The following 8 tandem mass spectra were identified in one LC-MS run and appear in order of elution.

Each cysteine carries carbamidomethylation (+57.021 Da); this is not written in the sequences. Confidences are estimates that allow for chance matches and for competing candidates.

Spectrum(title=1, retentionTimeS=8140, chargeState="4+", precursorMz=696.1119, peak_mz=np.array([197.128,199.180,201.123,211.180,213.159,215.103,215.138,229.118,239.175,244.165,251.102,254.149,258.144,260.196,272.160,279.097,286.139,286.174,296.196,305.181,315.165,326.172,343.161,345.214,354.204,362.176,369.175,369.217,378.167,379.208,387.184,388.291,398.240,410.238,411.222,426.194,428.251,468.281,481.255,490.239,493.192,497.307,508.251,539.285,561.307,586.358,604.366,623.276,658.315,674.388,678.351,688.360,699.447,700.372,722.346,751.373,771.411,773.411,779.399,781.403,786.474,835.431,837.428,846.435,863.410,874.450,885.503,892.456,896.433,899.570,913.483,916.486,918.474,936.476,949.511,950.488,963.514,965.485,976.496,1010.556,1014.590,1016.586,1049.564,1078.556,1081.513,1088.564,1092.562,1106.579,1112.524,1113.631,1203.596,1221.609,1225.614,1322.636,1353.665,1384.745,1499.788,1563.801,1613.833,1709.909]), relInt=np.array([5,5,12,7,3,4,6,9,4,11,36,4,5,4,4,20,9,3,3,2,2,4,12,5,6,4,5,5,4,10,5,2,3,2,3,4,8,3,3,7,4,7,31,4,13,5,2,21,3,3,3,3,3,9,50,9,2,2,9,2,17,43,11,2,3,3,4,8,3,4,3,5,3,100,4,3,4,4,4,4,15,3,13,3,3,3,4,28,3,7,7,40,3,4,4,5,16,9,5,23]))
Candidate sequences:
1. TALTVLGGEDDPIDFARPPPDTDKLK (0.90)
Calculated mass: 2780.4232 Da | Precursor mass error: -1.7 ppm | Explained intensity: 9% | Bond coverage: 9 of 25 | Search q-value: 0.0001
Peak identities:
- y2, 260.196
- y3, 388.291
- y5, 604.366
- y8, 913.483
- y9, 1010.556
- y12, 1384.745
- y13, 1499.788
- y15, 1709.909
- b3, 286.174
- y5-H2O, 586.358
- b4-H2O, 369.217
- b5-H2O, 468.281

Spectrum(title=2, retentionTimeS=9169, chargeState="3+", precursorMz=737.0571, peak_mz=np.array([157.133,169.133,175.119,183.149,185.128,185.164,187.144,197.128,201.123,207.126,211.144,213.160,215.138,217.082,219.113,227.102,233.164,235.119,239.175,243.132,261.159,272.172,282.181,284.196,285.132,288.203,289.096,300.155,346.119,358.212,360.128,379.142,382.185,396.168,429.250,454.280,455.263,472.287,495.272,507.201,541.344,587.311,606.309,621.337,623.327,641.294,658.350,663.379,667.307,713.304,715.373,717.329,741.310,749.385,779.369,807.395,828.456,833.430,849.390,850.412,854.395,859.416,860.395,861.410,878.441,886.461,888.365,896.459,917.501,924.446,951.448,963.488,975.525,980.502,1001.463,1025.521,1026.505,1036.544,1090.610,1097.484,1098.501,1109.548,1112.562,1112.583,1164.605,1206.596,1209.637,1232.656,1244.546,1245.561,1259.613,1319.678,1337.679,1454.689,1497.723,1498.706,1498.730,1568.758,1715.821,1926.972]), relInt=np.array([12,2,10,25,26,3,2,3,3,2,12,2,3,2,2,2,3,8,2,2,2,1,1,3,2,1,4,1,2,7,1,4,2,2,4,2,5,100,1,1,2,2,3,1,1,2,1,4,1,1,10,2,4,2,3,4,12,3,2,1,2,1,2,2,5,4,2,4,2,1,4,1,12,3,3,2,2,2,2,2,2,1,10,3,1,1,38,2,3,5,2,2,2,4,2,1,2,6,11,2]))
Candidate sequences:
1. IAVPIFACQPHFLGADPSIR (0.99)
Calculated mass: 2208.1514 Da | Precursor mass error: -0.9 ppm | Explained intensity: 71% | Bond coverage: 15 of 19 | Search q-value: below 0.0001
Peak identities:
- y1, 175.119
- y2, 288.203
- y4, 472.287
- y5, 587.311
- y6, 658.350
- y7, 715.373
- y8, 828.456
- y9, 975.525
- y10, 1112.583
- y11, 1209.637
- y13, 1497.723
- y14, 1568.758
- y15, 1715.821
- y17(2+), 963.488
- b2, 185.128
- b3, 284.196
- y3-NH3, 358.212
- y4-H2O, 454.280
- y4-NH3, 455.263
- y12-H2O, 1319.678
- a2, 157.133
- internal VP-CO, 169.133
- internal PI-CO, 183.149
- internal VP, 197.128
- internal SI, 201.123
- internal PH-CO, 207.126
- internal PI, 211.144
- internal FA, 219.113
- internal IF-CO, 233.164
- internal PH, 235.119
- internal IF, 261.159
- internal HF, 285.132
- internal CQ, 289.096
- internal FAC, 379.142
- internal PHF, 382.185
- internal PIFA, 429.250
- internal PHFL, 495.272
- internal FACQ, 507.201
- internal PHFLGA, 623.327
- y13 isotope, 1498.730

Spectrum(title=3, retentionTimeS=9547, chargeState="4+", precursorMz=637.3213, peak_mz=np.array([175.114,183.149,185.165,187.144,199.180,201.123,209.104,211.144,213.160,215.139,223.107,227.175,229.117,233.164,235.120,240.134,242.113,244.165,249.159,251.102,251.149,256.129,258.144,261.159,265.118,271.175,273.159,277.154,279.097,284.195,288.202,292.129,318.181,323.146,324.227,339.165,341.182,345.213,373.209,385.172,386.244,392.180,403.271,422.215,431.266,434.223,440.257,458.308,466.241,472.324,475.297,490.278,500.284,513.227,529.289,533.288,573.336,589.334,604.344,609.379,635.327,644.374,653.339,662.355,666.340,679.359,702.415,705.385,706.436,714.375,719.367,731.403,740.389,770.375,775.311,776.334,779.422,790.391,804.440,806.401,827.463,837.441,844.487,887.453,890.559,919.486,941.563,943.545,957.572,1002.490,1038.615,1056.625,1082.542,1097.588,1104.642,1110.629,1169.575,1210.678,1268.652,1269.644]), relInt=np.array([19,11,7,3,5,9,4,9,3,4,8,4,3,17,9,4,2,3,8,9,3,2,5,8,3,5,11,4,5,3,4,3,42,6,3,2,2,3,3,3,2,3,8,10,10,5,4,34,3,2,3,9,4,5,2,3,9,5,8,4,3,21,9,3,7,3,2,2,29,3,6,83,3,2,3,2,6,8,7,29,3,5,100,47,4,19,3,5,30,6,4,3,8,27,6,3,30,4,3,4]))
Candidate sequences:
1. KVPASEQFDYLVSYLSDEATKR (0.99)
Calculated mass: 2545.2700 Da | Precursor mass error: -5.5 ppm | Explained intensity: 18% | Bond coverage: 11 of 21 | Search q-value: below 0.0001 | Source protein: RNA-directed DNA polymerase (Q6IFU0)
Peak identities:
- y4, 475.297
- y5, 604.344
- y6, 719.367
- y7, 806.401
- y8, 919.486
- y9, 1082.542
- y10, 1169.575
- y11, 1268.652
- b7, 740.389
- b8, 887.453
- b9, 1002.490
- y3-H2O, 386.244
- b2-NH3, 211.144

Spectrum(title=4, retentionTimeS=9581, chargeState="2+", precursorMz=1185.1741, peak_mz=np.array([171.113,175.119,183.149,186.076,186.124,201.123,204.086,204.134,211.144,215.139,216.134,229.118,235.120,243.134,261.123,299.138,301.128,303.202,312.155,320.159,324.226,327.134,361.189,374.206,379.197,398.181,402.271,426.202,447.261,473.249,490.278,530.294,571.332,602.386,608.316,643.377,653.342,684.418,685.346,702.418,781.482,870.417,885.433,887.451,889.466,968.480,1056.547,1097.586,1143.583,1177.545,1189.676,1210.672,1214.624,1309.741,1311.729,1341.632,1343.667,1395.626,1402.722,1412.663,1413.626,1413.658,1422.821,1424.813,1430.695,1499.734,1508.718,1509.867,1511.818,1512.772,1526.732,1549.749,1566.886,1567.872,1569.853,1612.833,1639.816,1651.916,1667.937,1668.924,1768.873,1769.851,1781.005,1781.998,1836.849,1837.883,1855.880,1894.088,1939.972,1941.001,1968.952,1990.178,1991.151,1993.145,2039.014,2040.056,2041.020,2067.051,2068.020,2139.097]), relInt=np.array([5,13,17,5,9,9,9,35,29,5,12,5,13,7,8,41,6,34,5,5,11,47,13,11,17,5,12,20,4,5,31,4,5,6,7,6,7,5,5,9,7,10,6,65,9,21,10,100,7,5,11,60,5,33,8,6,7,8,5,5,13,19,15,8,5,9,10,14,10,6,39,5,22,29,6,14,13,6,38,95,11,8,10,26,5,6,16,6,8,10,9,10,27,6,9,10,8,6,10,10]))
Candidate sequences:
1. SKYPLITGSLVLPIPHYPAFR (0.99)
Calculated mass: 2368.3307 Da | Precursor mass error: +1.2 ppm | Explained intensity: 37% | Bond coverage: 15 of 20 | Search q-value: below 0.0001 | Source protein: Voltage-dependent anion-selective channel,putative (G4M1U8)
Peak identities:
- y1, 175.119
- y4, 490.278
- y5, 653.342
- y7, 887.451
- y9, 1097.586
- y10, 1210.672
- y11, 1309.741
- y12, 1422.821
- y13, 1509.867
- y14, 1566.886
- y15, 1667.937
- y16, 1781.005
- y17, 1894.088
- y18, 1991.151
- b2, 216.134
- b3, 379.197
- b6, 702.418
- y4-NH3, 473.249
- y7-NH3, 870.417
- b3-H2O, 361.189
- internal PLI, 324.226
- internal YPL, 374.206
- internal PHY, 398.181
- internal PIPHY, 608.316
Apparently also in the isolation window: YYVATDVRPTCSLLESLVVGK, 2+, precursor 1185.62. Ions: y2 204.134, y3 303.202, b2 327.134, y4 402.271, b3 426.202, y6 602.386, b8 968.480, b13 1526.732, b14 1639.816, b16 1855.880

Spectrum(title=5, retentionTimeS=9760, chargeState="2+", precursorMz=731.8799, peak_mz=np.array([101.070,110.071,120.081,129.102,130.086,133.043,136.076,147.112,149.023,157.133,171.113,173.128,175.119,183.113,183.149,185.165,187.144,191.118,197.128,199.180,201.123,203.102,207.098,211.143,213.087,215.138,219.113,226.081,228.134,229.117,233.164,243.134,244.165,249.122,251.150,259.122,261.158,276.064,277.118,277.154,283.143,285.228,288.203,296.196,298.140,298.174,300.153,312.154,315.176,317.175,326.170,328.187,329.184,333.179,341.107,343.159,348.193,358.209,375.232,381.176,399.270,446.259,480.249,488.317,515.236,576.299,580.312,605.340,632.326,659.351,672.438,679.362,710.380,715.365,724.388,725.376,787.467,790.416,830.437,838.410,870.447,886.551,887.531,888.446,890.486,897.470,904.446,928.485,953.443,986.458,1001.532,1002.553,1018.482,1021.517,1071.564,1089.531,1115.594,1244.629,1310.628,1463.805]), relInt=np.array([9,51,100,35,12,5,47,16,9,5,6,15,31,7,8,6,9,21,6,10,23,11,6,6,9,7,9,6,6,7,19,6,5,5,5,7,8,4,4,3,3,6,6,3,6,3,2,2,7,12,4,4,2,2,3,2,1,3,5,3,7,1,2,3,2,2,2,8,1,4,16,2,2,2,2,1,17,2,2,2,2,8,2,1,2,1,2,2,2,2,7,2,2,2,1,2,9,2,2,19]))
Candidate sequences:
1. AFENDVDALLSLR (0.99)
Calculated mass: 1461.7464 Da | Precursor mass error: -0.8 ppm | Explained intensity: 29% | Bond coverage: 9 of 12 | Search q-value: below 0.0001
Peak identities:
- y1, 175.119
- y2, 288.203
- y3, 375.232
- y4, 488.317
- y6, 672.438
- y7, 787.467
- y8, 886.551
- y10, 1115.594
- y11, 1244.629
- b2, 219.113
- y3-NH3, 358.209
- a2, 191.118
- internal DAL, 300.153
- F immonium, 120.081

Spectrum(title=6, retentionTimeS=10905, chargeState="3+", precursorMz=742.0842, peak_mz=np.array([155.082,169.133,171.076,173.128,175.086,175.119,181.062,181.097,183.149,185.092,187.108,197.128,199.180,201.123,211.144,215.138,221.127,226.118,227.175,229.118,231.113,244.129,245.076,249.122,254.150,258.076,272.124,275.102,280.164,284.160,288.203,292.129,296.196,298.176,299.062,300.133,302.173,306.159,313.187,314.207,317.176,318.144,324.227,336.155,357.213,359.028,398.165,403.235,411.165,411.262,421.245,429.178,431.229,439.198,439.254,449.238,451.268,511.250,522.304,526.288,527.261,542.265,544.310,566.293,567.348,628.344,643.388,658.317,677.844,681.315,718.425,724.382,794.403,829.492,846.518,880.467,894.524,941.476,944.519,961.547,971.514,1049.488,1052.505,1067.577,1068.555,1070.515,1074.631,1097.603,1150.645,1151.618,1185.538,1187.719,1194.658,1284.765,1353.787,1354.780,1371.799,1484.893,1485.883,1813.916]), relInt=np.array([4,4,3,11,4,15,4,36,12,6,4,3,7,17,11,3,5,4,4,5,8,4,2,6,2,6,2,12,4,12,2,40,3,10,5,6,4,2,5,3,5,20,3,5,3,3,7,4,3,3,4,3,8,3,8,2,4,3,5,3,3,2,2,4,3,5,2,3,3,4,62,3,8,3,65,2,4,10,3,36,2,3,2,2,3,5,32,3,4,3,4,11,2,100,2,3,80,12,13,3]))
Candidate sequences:
1. YQFTSIISPIIDKPVSLFR (0.99)
Calculated mass: 2223.2303 Da | Precursor mass error: +0.2 ppm | Explained intensity: 74% | Bond coverage: 12 of 18 | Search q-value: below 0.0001 | Source protein: NADH dehydrogenase [ubiquinone] 1 beta subcomplex subunit 10 (G4VK46)
Peak identities:
- y1, 175.119
- y4, 522.304
- y6, 718.425
- y7, 846.518
- y8, 961.547
- y9, 1074.631
- y10, 1187.719
- y11, 1284.765
- y12, 1371.799
- y13, 1484.893
- b2, 292.129
- b3, 439.198
- y7-NH3, 829.492
- y8-NH3, 944.519
- y12-H2O, 1353.787
- y12-NH3, 1354.780
- b2-NH3, 275.102
- internal PV-CO, 169.133
- internal SI-CO, 173.128
- internal PI-CO, 183.149
- internal SP, 185.092
- internal VS, 187.108
- internal PV, 197.128
- internal II-CO, 199.180
- internal SI, 201.123
- internal PI, 211.144
- internal FT-CO, 221.127
- internal II, 227.175
- internal ID, 229.118
- internal FT-H2O, 231.113
- internal DK, 244.129
- internal FT, 249.122
- internal ISP-H2O, 280.164
- internal PVS, 284.160
- internal SII-H2O, 296.196
- internal ISP, 298.176
- internal TSI, 302.173
- internal SII, 314.207
- internal FTS-H2O, 318.144
- internal PII, 324.227
- internal FTS, 336.155
- internal IDK, 357.213
- internal IISP, 411.262
- internal PIID, 439.254
- internal FTSI, 449.238
- internal PVSLF, 544.310
- internal PIIDK, 567.348

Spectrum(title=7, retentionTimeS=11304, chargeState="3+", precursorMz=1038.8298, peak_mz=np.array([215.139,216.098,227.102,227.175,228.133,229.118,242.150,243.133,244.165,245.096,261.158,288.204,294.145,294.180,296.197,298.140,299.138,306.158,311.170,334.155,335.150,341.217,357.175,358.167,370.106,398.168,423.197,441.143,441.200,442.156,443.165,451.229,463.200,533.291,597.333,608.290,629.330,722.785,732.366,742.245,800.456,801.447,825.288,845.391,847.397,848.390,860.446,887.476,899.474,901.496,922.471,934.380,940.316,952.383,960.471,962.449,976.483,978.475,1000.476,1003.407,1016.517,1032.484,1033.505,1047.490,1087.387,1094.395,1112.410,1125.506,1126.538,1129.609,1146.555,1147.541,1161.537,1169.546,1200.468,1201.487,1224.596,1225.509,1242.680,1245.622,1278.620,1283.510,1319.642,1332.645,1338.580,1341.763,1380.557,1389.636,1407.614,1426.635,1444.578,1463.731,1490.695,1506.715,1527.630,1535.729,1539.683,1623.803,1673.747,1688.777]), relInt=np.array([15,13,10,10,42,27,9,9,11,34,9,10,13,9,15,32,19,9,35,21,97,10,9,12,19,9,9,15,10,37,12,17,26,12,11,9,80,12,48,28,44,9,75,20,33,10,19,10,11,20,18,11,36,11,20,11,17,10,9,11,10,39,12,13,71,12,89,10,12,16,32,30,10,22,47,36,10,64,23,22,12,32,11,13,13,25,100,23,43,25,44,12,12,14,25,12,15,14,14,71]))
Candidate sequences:
1. YYDLPQPDDKIQVMYVWIDGSGENLR (0.90)
Calculated mass: 3113.4804 Da | Precursor mass error: -4.1 ppm | Explained intensity: 14% | Bond coverage: 7 of 25 | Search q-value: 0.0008 | Source protein: Glutamine synthetase (G4V9E4)
Peak identities:
- y2, 288.204
- y7, 732.366
- y8, 847.397
- y9, 960.471
- y10, 1146.555
- y11, 1245.622
- b3, 442.156
- y7-NH3(2+), 358.167
- b14-H2O, 1688.777
- b14-NH3(2+), 845.391
- a2, 299.138
Apparently also in the isolation window: EACEDHPLCIISVFPM(ox)LFDCQSDCR, 3+, precursor 1039.11. Ions: y2 335.150, b6 742.245, b8 952.383, y8 1087.387, b9 1112.410, b11 1338.580

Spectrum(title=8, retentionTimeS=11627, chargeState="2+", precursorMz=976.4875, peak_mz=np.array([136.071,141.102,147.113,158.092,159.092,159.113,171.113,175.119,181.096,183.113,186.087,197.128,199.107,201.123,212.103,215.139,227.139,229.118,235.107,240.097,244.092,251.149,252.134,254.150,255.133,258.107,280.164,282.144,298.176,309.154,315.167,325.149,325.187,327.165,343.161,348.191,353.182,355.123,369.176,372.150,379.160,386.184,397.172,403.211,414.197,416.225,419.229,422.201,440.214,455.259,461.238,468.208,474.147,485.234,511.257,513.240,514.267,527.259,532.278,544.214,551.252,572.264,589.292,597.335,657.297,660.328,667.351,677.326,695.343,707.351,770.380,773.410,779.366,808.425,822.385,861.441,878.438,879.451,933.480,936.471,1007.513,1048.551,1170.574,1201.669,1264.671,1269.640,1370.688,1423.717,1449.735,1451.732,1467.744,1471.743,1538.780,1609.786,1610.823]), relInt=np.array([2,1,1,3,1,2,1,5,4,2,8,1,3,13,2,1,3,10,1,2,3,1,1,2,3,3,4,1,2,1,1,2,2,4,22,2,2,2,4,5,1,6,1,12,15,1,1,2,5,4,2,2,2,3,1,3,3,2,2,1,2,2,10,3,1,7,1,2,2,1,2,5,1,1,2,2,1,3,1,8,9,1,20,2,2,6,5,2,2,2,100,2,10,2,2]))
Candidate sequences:
1. DLNAAPTVYAYLAWPMR (0.99)
Calculated mass: 1950.9662 Da | Precursor mass error: -2.9 ppm | Explained intensity: 74% | Bond coverage: 14 of 16 | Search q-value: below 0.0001
Peak identities:
- y1, 175.119
- y3, 403.211
- y4, 589.292
- y5, 660.328
- y6, 773.410
- y7, 936.471
- y8, 1007.513
- y9, 1170.574
- y10, 1269.640
- y11, 1370.688
- y12, 1467.744
- y13, 1538.780
- b2, 229.118
- b3, 343.161
- b4, 414.197
- b5, 485.234
- y1-NH3, 158.092
- y3-NH3, 386.184
- y4-NH3, 572.264
- y12-H2O, 1449.735
- b3-H2O, 325.149
- b4-NH3, 397.172
- b5-NH3, 468.208
- a2, 201.123
- a3, 315.167
- internal PT-CO, 171.113
- internal PT-H2O, 181.096
- internal NA, 186.087
- internal PT, 199.107
- internal YA, 235.107
- internal PTV-H2O, 280.164
- internal PTV, 298.176
- internal AYL, 348.191
- internal AYLA, 419.229
- internal PTVY, 461.238
- internal YAYL, 511.257
- internal PTVYA, 532.278
- internal PTVYAY, 695.343
- W immonium, 159.092

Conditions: The biological source of the sample is Schistosoma mansoni. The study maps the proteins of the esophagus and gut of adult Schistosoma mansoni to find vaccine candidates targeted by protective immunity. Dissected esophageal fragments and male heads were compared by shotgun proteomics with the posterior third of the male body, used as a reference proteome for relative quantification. Protease used: trypsin.